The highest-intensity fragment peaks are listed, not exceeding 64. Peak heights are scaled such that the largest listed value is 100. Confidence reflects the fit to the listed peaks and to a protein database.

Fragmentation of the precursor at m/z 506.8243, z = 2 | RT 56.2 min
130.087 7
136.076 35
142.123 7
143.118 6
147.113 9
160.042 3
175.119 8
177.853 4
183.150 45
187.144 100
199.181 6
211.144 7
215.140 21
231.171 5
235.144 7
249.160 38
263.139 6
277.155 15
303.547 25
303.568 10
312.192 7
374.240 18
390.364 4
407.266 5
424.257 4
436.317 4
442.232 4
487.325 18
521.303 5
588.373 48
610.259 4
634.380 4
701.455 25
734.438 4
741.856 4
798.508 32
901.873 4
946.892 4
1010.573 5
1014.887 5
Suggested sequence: TLPLTLGGLK 0.99
Molecular formula: C47H85N11O13 | Precursor error: +1.2 ppm | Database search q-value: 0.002 | Source protein: Amelotin (AMTN, A0A9L0SF46) | Protein positions: 81-90 | Species: Equus caballus | Neutral mass: 1011.634 Da | Cleavage: one end was not made by the enzyme
Matched peaks: y(1) 147.11 | y(4) 374.24 | y(5) 487.33 | y(6) 588.37 | y(7) 701.46 | y(8) 798.51 | b(2) 215.14 | b(3) 312.19 | y(1)-NH3 130.09 | b(4)-H2O 407.27 | a(2) 187.14 | internal-LP-CO 183.15 | internal-LP 211.14

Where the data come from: In terms of species, the sample is from Equus caballus. The sample: material: dentin. For digestion, trypsin was used. Data were collected on Q Exactive HF.